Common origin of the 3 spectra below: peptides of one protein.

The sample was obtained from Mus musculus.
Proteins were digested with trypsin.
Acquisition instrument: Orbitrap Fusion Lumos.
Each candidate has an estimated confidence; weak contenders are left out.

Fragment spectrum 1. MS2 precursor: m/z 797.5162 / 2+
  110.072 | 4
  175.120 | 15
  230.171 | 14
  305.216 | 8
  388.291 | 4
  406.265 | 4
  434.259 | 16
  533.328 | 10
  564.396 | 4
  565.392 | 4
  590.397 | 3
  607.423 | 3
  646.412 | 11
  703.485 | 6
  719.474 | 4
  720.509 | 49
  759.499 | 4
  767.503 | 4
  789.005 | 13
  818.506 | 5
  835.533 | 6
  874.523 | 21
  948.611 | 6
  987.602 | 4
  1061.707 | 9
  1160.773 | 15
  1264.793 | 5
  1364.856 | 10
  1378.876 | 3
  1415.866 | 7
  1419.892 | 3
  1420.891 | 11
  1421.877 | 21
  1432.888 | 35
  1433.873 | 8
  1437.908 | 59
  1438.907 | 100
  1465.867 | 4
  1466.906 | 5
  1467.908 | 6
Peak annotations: y1 175.120, cleaved tag 305.216, a1 406.265, b1 434.259, b2 533.328, y2-NH3 590.397, y2 607.423, b3 646.412, y3-NH3 703.485, y3 720.509, b4 759.499, prec-NH3++ 789.005, y4-NH3 818.506, y4 835.533, b5 874.523, y5 948.611, b6 987.602, y6 1061.707, y7 1160.773
Proposed sequence: (+304.21)-EVLLDIK(+304.21)R, probability 0.99

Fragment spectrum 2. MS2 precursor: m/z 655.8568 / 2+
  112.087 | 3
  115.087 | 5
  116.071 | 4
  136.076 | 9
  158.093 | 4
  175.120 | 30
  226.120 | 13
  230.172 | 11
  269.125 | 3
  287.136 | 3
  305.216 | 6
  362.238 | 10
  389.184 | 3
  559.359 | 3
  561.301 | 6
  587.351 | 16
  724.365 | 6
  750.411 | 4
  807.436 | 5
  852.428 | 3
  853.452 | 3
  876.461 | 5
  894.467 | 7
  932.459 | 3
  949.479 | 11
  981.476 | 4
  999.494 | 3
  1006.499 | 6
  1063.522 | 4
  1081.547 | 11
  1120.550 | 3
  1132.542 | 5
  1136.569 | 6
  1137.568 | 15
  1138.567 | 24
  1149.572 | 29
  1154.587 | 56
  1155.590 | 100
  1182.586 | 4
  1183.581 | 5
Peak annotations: immonium R-NH3 112.087, immonium Y 136.076, y1-NH3 158.093, y1 175.120, y2-NH3 287.136, cleaved tag 305.216, b1 362.238, int PQY 389.184, a3 559.359, y5 561.301, b3 587.351, y6 724.365, b4 750.411, b5 807.436, y7 852.428, b6-H2O 876.461, b6 894.467, y8-NH3 932.459, y8 949.479
Proposed sequence: (+304.21)-GPQYGSLER, probability 0.99

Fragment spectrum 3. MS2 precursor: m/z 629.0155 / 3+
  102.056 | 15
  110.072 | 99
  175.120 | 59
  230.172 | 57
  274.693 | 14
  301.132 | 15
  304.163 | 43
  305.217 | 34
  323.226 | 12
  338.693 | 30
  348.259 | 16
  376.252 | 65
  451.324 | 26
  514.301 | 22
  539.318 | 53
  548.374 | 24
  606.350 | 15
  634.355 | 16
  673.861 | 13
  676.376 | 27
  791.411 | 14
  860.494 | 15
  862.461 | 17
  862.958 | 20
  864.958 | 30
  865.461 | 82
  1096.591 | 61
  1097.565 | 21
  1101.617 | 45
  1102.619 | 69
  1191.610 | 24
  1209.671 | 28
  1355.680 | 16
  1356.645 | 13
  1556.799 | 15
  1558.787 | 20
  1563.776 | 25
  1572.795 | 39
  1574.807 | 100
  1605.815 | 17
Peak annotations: immonium E 102.056, immonium H 110.072, y1 175.120, y2 304.163, cleaved tag 305.217, b3++ 338.693, a1 348.259, b1 376.252, b2 539.318, y8++ 673.861, b3 676.376, b5 860.494, y6 1096.591, y7 1209.671
Proposed sequence: (+304.21)-AYHLAC(+57.02)K(+304.21)EER, probability 0.99

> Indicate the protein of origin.
Protein kinase C and casein kinase substrate in neurons protein 1 (Pacsin1, Q61644).

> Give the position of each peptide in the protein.
GPQYGSLER (71-79), AYHLACKEER (156-165), EVLLDIKR (244-251).

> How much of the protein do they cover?
27 of its 441 residues (6%).